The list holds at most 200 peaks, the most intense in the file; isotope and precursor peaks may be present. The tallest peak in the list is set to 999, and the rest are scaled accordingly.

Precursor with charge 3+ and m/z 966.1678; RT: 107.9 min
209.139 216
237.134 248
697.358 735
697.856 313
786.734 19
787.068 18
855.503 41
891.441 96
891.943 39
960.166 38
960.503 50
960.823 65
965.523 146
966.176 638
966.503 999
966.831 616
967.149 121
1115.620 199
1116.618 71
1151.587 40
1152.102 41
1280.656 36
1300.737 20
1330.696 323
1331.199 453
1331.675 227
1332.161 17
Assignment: HVTGTVYQSPEKGPDGKPYPGVTLNVR, probability 0.60
Neutral mass: 2895.482 Da
Marked peaks:
| m/z | ion |
|---|---|
| 855.503 | y8 |
| 1115.620 | y10 |
| 1300.737 | y12 |
| 1151.587 | y21(2+) |
| 1330.696 | y25(2+) |
| 237.134 | b2 |
| 891.441 | b17(2+) |
| 209.139 | a2 |
| 960.166 | p-18(3+) |
| 891.943 | b17(2+) iso1 |
| 960.503 | p-18(3+) iso1 |
| 1116.618 | y10 iso1 |
| 1331.199 | y25(2+) iso1 |

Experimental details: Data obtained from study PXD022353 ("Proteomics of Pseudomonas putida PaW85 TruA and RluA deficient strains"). Species sampled: Pseudomonas putida KT2440. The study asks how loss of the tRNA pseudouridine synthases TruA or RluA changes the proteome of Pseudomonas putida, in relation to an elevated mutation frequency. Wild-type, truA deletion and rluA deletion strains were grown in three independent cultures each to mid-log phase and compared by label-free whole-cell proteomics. The sample: strain: PaW85 (KT2440 isogenic); material: whole cells; genotype: wild type; medium: M9 glucose + casamino acids; time: mid-log phase. The digest was prepared with trypsin. Mass spectrometer: LTQ Orbitrap XL.